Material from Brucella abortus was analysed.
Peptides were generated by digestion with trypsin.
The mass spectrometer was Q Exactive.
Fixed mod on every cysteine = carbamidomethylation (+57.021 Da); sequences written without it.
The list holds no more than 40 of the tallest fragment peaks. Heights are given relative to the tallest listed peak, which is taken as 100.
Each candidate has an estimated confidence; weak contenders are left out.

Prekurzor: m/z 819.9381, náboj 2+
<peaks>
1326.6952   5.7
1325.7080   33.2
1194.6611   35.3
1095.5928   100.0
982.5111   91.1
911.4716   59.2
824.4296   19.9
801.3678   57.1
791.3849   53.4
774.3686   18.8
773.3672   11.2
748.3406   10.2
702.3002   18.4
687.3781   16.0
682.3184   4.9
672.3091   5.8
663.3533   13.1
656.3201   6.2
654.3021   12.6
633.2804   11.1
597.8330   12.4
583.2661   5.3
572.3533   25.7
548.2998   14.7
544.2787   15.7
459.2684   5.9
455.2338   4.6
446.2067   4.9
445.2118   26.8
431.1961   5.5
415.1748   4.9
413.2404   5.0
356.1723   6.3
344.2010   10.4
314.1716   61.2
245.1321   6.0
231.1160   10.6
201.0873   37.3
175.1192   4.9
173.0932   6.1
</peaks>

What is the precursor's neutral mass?
First m/z − 1.00728, then × 2: 1637.862 Da.

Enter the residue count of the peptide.
It contains 15 residues.

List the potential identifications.
AEIMVLASHDLANVR (99%)

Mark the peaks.
y1 = 175.1192 | y4 = 459.2684 | y5 = 572.3533 | y6 = 687.3781 | y8 = 911.4716 | y9 = 982.5111 | y10 = 1095.5928 | y10++ = 548.2998 | y11 = 1194.6611 | y11++ = 597.8330 | y12 = 1325.7080 | y12++ = 663.3533 | b2 = 201.0873 | b3 = 314.1716 | b4 = 445.2118 | b5 = 544.2787 | a2 = 173.0932 | internal MV = 231.1160 | internal IM = 245.1321 | internal IMV = 344.2010

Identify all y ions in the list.
y1, y4, y5, y6, y8, y9, y10, y11 and y12.

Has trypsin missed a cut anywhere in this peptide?
No.